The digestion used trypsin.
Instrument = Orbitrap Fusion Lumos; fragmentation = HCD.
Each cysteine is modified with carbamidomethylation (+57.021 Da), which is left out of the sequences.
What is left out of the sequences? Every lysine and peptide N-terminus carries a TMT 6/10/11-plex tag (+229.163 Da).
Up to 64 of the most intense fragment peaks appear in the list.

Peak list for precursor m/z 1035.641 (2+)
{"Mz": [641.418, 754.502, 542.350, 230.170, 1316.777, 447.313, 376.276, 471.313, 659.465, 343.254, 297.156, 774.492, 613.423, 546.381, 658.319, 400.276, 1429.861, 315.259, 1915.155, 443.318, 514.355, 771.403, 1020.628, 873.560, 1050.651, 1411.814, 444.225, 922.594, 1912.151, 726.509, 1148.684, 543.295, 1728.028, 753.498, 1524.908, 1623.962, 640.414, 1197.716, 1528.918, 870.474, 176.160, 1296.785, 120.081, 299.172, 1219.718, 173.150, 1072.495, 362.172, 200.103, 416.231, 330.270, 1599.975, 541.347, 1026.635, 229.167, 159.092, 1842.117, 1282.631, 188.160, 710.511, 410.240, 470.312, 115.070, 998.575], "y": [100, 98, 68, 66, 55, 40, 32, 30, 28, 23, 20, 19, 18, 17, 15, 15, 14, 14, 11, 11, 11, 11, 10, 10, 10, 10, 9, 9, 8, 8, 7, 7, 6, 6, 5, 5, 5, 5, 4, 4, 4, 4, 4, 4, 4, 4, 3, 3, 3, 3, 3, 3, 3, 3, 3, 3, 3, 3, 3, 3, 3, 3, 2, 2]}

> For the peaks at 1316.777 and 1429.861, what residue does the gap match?
Here the gap is 113.084, a match for leucine or isoleucine (L/I) with its residue mass of 113.084.

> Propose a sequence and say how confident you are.
LGAAVLPAQFVDLVAK 0.99

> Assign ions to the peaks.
[(120.081, "imm F"), (200.103, "int. AQ"), (230.170, "tag ion"), (297.156, "int. PAQ"), (299.172, "int. GAAV"), (315.259, "a1"), (343.254, "b1"), (362.172, "int. FVD"), (376.276, "y1"), (400.276, "b2"), (410.240, "int. LPAQ"), (443.318, "a3"), (444.225, "int. PAQF"), (447.313, "y2"), (471.313, "b3"), (514.355, "a4"), (542.350, "b4"), (543.295, "int. PAQFV"), (546.381, "y3"), (613.423, "a5"), (641.418, "b5"), (658.319, "int. PAQFVD"), (659.465, "y4"), (726.509, "a6"), (754.502, "b6"), (774.492, "y5"), (873.560, "y6"), (922.594, "b8"), (1020.628, "y7"), (1026.635, "prec-H2O^2+"), (1050.651, "b9"), (1148.684, "y8"), (1197.716, "b10"), (1219.718, "y9"), (1296.785, "b11"), (1316.777, "y10"), (1411.814, "b12"), (1429.861, "y11"), (1524.908, "b13"), (1528.918, "y12"), (1599.975, "y13"), (1623.962, "b14"), (1728.028, "y15")]

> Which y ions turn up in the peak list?
y1, y2, y3, y4, y5, y6, y7, y8, y9, y10, y11, y12, y13 and y15.

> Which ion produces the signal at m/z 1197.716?
m/z 1197.716, ion b10, the first 10 residues (LGAAVLPAQF), charge 1+.